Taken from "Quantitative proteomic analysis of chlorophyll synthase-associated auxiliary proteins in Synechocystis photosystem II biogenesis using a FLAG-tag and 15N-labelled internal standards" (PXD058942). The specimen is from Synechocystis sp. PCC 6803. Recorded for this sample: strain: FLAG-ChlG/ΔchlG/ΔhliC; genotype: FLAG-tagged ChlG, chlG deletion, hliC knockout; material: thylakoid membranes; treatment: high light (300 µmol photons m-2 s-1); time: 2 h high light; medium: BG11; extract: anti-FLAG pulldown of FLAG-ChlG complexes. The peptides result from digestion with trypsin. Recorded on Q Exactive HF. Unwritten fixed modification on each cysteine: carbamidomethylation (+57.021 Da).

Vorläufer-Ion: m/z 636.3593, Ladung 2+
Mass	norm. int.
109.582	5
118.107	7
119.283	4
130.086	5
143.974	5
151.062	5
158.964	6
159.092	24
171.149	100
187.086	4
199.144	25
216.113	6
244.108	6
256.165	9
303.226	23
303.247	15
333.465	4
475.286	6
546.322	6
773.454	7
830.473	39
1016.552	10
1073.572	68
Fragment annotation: 130.09 -> y1-NH3 | 159.09 -> imm W | 171.15 -> a2 | 199.14 -> b2 | 216.11 -> internal-GW-CO | 244.11 -> internal-GW | 256.17 -> b3 | 475.29 -> y4 | 546.32 -> y5 | 773.45 -> y7 | 830.47 -> y8 | 1016.55 -> y9 | 1073.57 -> y10
Candidate peptides: {"VVGWGNLANTIK": "99%"}
Modifications: none
Molecular formula: C58H94N16O16
Calculated monoisotopic mass: 1270.7034 Da
Error: +0.5 ppm
Explained intensity: 80%
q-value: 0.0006
Protein: Thylakoid-associated single-stranded DNA-binding protein slr1034 (slr1034, P73145)
Precursor neutral mass: 1270.704 Da
Order taken from the database: N6-L7, N9-K12